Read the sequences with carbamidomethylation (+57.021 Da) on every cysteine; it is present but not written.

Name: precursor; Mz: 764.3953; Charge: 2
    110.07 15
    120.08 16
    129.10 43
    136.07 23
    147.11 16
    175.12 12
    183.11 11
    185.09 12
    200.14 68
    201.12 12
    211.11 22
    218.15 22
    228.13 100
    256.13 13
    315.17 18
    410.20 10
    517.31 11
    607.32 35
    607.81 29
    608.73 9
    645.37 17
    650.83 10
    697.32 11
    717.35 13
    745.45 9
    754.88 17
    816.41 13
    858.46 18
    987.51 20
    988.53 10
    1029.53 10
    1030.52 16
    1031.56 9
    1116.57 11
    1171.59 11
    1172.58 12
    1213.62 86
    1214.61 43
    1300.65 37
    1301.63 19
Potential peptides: {"NLSPEENVQWLAK": "99%"}
Modifications: none
Chemical formula: C68H106N18O22
Calculated monoisotopic mass: 1526.7729 Da
Matched intensity: 62%
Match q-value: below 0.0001
From protein: dTTP/UTP pyrophosphatase (BATR1942_11790, A0ABM5LZD6)
Location: 39-51
Organism: Bacillus atrophaeus
Observed mass: 1526.776 Da
Residues the ladder does not order: N1-L2, E6-V8, W10-L11
Annotation: y1-H2O (129.10), y1 (147.11), int(SP) (185.09), a2 (200.14), y2-NH3 (201.12), b2-NH3 (211.11), y2 (218.15), b2 (228.13), b3 (315.17), y4 (517.31), y10(2+) (607.32), y5 (645.37), y11(2+) (650.83), int(PEENVQ) (697.32), y8 (987.51), y9 (1116.57), y10 (1213.62), y11 (1300.65)

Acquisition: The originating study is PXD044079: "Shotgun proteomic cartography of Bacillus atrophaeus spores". The analysed material came from Bacillus atrophaeus ATCC 9372. Sample conditions: strain: ATCC 9372; material: spores; extract: SDS-PAGE single band, trypsin digest. Proteins were digested with trypsin. Measurements were performed with Q Exactive HF as the instrument.